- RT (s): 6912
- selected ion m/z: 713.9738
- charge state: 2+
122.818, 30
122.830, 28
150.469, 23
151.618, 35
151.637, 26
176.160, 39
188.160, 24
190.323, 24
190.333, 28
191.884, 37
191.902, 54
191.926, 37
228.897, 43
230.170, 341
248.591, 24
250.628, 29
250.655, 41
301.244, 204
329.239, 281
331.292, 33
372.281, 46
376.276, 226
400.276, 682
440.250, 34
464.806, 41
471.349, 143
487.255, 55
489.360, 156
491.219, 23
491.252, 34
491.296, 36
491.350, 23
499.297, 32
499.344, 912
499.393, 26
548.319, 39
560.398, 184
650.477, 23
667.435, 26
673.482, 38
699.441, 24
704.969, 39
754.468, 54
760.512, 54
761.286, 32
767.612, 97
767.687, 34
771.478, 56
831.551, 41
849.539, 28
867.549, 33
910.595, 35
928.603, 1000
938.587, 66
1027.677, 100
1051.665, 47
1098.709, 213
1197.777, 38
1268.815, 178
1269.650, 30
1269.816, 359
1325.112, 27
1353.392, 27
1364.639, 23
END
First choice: [+229.1629]-VAVPASIALK[+229.1629]
Est. probability: 99%
Mods: a TMT 6/10/11-plex tag on the N-terminus and a TMT 6/10/11-plex tag on K10; Elemental formula: C61[13C]8H121N13[15N]2O16; Matched intensity: 74%; Neutral mass: 1425.933 Da
Peak labels: whole tag 230.170 | a1+ 301.244 | b1+ 329.239 | a2+ 372.281 | y1+ 376.276 | b2+ 400.276 | internal PASIA 440.250 | y7++ 464.806 | a3+ 471.349 | y2+ 489.360 | b3+ 499.344 | y3+ 560.398 | b5+ 667.435 | y4+ 673.482 | p-H2O++ 704.969 | b6+ 754.468 | y5+ 760.512 | y6+ 831.551 | b7-H2O+ 849.539 | b7+ 867.549 | y7-H2O+ 910.595 | y7+ 928.603 | b8+ 938.587 | y8+ 1027.677 | b9+ 1051.665 | y9+ 1098.709

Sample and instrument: This sample is of Lacticaseibacillus rhamnosus origin. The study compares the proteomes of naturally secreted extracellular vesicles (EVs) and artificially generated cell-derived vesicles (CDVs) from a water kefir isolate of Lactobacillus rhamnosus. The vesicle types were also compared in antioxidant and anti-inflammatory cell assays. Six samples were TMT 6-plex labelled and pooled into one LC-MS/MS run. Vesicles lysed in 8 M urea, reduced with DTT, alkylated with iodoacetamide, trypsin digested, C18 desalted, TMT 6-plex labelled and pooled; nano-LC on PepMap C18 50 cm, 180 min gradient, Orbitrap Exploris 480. The sample: strain: BS-Pro-8 (KCTC 15876BP); material: bacterial vesicles (extracellular vesicles and cell-derived vesicles, pooled); method: TMT 6-plex, nano-LC C18, Orbitrap Exploris 480; tmt channels: extracellular vesicles and cell-derived vesicles. The proteins were cleaved with trypsin. How were the ions fragmented? By HCD.